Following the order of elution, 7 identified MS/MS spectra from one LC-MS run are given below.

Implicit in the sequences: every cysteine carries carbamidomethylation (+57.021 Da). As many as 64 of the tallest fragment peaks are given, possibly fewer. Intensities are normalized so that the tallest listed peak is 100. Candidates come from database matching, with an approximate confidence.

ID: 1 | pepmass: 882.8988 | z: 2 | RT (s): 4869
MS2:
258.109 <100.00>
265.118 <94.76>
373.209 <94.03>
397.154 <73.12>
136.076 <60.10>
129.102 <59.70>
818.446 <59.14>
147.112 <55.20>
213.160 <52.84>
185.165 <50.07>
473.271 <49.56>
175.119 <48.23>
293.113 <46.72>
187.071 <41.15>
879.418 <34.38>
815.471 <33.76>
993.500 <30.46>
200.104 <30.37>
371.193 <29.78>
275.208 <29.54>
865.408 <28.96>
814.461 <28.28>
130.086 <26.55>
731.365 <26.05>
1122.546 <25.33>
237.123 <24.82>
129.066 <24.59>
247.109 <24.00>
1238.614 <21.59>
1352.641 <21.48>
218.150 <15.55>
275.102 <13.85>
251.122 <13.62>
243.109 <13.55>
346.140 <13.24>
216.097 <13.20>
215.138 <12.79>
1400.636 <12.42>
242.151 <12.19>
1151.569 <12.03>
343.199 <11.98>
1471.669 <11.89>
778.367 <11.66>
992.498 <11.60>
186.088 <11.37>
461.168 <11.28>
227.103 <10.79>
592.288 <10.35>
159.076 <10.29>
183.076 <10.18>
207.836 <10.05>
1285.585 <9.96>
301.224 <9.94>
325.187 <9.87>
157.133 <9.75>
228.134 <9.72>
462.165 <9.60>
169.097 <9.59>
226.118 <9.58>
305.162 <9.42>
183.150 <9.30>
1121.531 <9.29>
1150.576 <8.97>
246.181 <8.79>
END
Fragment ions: 147.112 -> y1 +K | 275.208 -> y2 +K | 592.288 -> y5 +SDD | 778.367 -> y6 +W | 879.418 -> y7 +T | 992.498 -> y8 +I | 1121.531 -> y9 +E | 293.113 -> b2 +EY | 129.102 -> y1-H2O | 130.086 -> y1-NH3 | 373.209 -> y3-NH3 | 275.102 -> b2-H2O | 346.140 -> b3-H2O | 461.168 -> b4-H2O | 265.118 -> a2 | 136.076 -> immonium Y | 993.500 -> y8 M+1
Possible peptides:
- EYADYEITWSDDKK at M+2, very high

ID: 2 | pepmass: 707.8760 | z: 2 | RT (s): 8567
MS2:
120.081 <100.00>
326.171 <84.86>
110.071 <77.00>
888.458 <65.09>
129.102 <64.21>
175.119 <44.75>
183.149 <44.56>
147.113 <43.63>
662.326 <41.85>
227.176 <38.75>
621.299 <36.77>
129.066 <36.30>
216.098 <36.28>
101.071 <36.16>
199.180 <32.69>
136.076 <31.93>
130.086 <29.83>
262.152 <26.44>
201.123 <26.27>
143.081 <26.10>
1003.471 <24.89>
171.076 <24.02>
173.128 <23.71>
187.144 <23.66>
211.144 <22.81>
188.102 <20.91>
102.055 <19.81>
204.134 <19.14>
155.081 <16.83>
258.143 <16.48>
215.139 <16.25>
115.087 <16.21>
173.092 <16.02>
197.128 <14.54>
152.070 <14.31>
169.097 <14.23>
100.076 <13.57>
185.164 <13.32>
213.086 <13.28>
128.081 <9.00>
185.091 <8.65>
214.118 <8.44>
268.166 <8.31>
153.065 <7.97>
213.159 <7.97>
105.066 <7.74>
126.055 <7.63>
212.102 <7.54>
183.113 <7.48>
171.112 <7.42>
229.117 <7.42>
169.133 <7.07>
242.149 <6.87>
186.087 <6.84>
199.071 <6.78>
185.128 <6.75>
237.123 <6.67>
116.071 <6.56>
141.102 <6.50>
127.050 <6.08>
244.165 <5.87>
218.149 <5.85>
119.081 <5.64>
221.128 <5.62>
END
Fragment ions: 175.119 -> y1 +R | 262.152 -> y2 +S | 621.299 -> y5 +PFD | 888.458 -> y8 +PAV | 1003.471 -> y9 +D | 201.123 -> b2 +SL | 183.113 -> b2-H2O | 173.128 -> a2 | 268.166 -> int. PAV | 326.171 -> int. PLD | 120.081 -> immonium F
Possible peptides:
- SLPLDPAVPFDSR at M+1, very high

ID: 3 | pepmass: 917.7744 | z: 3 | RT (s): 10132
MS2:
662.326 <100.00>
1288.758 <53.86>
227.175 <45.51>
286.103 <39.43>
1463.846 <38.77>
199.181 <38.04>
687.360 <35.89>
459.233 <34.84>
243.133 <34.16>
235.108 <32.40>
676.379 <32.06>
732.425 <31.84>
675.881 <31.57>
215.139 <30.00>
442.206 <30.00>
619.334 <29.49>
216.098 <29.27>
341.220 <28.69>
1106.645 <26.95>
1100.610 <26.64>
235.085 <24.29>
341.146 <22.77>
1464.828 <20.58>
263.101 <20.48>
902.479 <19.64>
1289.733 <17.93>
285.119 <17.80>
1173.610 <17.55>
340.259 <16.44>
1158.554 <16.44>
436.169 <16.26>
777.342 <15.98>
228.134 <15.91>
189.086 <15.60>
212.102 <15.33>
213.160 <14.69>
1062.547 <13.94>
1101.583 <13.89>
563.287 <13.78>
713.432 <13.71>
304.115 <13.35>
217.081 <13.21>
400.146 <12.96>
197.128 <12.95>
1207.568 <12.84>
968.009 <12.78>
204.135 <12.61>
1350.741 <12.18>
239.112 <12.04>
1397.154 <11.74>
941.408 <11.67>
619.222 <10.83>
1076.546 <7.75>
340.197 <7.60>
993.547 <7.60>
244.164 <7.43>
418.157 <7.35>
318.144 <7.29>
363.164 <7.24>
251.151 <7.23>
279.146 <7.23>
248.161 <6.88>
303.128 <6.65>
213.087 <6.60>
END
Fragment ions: 436.169 -> y5 | 228.134 -> b5 2+ | 1100.610 -> b11 | 619.334 -> b12 2+ +H | 1350.741 -> b13 +I | 675.881 -> b13 2+ | 1463.846 -> b14 +I | 732.425 -> b14 2+ | 902.479 -> b17 2+ +PDQ | 968.009 -> b18 2+ +M | 217.081 -> y2-H2O | 304.115 -> y3-H2O | 418.157 -> y5-H2O | 212.102 -> b3-H2O | 340.197 -> b4-H2O | 1076.546 -> b20-NH3 2+ | 303.128 -> int. GGST | 341.146 -> int. PDQ | 363.164 -> int. AQY | 619.222 -> int. PDQMM(+15.99) | 676.379 -> b13 2+ M+1
Possible peptides:
- ATGKPAQYIAVHIIPDQMM(+15.99)SFGGSTD, high

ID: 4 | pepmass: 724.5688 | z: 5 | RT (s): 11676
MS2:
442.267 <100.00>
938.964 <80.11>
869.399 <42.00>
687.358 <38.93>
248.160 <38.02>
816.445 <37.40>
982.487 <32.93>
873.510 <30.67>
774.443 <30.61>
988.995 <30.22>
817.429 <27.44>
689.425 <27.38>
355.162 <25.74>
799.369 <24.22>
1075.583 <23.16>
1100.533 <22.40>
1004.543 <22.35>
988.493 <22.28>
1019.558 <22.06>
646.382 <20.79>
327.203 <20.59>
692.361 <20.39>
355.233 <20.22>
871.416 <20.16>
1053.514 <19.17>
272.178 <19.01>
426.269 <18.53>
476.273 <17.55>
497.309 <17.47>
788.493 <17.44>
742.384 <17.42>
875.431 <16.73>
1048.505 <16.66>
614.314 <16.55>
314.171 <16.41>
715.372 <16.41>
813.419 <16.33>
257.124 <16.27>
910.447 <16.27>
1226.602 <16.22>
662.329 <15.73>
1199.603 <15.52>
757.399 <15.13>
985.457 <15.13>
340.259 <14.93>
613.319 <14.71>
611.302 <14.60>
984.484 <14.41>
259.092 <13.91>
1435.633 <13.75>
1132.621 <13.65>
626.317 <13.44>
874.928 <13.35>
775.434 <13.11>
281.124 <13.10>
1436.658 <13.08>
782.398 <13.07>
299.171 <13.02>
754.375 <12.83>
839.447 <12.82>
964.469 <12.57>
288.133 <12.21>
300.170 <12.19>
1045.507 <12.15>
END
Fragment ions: 248.160 -> y2 +TK | 442.267 -> y4 +PP | 692.361 -> y6 +SY | 817.429 -> y13 2+ | 874.928 -> y14 2+ +D | 910.447 -> y15 2+ +A | 938.964 -> y16 2+ +G | 626.317 -> y16 3+ | 988.493 -> y17 2+ +V | 355.233 -> b3 +LLQ | 327.203 -> y3-H2O | 299.171 -> int. LGGA | 875.431 -> y14 2+ M+1 | 988.995 -> y17 2+ M+1
Possible peptides:
- LLQQTWGKLGGAEEEVGADALWRMFHSYPPTK at M+3, high

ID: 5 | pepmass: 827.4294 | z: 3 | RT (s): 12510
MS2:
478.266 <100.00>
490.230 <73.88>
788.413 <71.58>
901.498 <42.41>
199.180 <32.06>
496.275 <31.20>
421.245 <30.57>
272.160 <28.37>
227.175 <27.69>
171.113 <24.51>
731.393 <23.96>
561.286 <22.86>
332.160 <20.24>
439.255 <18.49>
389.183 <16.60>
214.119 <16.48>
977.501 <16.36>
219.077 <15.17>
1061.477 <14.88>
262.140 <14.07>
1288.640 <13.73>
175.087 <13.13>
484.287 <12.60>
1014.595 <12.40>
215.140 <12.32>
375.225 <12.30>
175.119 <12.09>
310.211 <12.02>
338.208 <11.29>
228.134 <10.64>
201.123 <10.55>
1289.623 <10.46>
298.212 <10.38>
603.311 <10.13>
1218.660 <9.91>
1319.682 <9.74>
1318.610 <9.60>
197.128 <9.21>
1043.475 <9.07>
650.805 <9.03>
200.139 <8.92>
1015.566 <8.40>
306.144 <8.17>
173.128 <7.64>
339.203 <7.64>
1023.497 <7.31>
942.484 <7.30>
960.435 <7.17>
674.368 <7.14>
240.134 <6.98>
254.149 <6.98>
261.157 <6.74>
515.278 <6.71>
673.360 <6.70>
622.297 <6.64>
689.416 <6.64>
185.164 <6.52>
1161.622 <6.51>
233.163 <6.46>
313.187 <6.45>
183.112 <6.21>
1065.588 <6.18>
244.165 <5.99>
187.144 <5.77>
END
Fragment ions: 262.140 -> y2 +DK | 375.225 -> y3 +L | 561.286 -> y5 +GE | 674.368 -> y6 +I | 731.393 -> y7 +G | 788.413 -> y8 +G | 901.498 -> y9 +L | 1014.595 -> y10 +L | 1218.660 -> y12 +GF | 227.175 -> b2 +LI | 298.212 -> b3 +A | 960.435 -> b9 | 1061.477 -> b10 +T | 1318.610 -> b13 +VTG | 1043.475 -> b10-H2O | 199.180 -> a2 | 228.134 -> int. LGG | 306.144 -> int. TGF
Possible peptides:
- LIAVM(+15.99)GDEDTVTGFLLGGIGELDK at M+1, very high

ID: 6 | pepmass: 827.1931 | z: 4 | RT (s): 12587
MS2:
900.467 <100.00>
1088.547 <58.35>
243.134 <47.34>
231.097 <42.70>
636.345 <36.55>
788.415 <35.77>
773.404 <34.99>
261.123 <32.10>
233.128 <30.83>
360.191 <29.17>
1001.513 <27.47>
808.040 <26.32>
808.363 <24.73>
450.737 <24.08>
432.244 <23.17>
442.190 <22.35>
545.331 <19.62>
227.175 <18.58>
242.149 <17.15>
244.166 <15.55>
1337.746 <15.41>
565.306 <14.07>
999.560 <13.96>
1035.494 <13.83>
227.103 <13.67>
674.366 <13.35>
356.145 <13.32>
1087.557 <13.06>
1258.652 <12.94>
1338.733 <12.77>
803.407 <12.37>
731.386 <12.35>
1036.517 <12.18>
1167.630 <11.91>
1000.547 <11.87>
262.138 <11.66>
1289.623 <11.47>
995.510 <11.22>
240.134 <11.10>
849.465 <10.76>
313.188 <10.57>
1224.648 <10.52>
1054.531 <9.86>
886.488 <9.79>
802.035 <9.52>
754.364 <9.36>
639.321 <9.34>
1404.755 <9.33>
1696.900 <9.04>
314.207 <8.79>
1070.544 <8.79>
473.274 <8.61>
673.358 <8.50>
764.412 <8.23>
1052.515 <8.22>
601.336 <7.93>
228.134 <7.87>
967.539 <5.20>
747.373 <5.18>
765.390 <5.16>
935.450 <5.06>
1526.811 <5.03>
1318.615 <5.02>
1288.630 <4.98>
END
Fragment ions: 262.138 -> y2 +DK | 432.244 -> y4 +GL | 545.331 -> y5 +L | 674.366 -> y6 +E | 803.407 -> y7 +E | 900.467 -> y8 +P | 450.737 -> y8 2+ | 1001.513 -> y9 +T | 1088.547 -> y10 +S | 1258.652 -> y12 +GI | 243.134 -> b2 +EI | 765.390 -> b6 | 1404.755 -> b11 | 1070.544 -> y10-H2O | 747.373 -> b6-H2O | 849.465 -> b14-H2O 2+ | 356.145 -> int. PEE | 360.191 -> int. PYV | 473.274 -> int. PYVI | 601.336 -> int. PYVIQ
Possible peptides:
- EIYPYVIQELRPTLSELGISTPEELGLDK at M+3, high

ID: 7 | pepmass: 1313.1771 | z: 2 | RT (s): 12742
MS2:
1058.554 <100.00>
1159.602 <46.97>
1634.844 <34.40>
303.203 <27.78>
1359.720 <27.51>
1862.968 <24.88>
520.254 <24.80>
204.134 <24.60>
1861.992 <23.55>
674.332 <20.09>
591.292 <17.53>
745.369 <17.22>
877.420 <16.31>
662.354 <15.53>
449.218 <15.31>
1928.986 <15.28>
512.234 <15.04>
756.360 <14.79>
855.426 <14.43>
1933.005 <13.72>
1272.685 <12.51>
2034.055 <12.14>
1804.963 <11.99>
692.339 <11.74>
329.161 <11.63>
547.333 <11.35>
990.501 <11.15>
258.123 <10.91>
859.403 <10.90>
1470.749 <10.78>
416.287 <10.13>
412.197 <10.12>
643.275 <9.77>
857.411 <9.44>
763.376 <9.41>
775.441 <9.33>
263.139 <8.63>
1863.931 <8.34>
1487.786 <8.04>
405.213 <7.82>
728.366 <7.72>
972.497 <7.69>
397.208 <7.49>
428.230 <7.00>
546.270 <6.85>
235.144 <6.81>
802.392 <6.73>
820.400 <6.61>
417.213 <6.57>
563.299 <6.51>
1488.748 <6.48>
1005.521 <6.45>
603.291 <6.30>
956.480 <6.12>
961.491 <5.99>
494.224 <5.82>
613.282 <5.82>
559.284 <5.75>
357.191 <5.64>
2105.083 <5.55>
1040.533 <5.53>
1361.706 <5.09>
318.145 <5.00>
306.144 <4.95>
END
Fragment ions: 204.134 -> y2 +GK | 303.203 -> y3 +V | 416.287 -> y4 +I | 547.333 -> y5 +M | 662.354 -> y6 +D | 775.441 -> y7 +I | 961.491 -> y9 +GE | 1058.554 -> y10 +P | 1159.602 -> y11 +T | 1272.685 -> y12 +I | 1359.720 -> y13 +S | 1487.786 -> y14 +Q | 1634.844 -> y15 +F | 1804.963 -> y17 +GI | 1933.005 -> y19 +AG | 2034.055 -> y20 +T | 2105.083 -> y21 +A | 263.139 -> b2 +YV | 449.218 -> b3 +W | 520.254 -> b4 +A | 591.292 -> b5 +A | 692.339 -> b6 +T | 763.376 -> b7 +A | 820.400 -> b8 +G | 877.420 -> b9 +G | 990.501 -> b10 +I | 1040.533 -> y10-H2O | 1470.749 -> y14-NH3 | 674.332 -> b6-H2O | 745.369 -> b7-H2O | 802.392 -> b8-H2O | 859.403 -> b9-H2O | 972.497 -> b10-H2O | 235.144 -> a2 | 563.299 -> a5 | 258.123 -> int. WA | 329.161 -> int. WAA | 357.191 -> int. VWA | 397.208 -> int. PGEI | 428.230 -> int. VWAA | 512.234 -> int. PGEID | 643.275 -> int. PGEIDM
Possible peptides:
- YVWAATAGGIFQSITPGEIDMIVGK at M+1, very high

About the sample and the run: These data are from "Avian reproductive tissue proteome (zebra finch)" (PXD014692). Taxon: Taeniopygia guttata. Sample conditions: run type: fraction series; extract: RIPA buffer protein extract, SDS-PAGE in-gel tryptic digest. The sample was digested using trypsin. The instrument was Q Exactive, and the fragmentation method was HCD.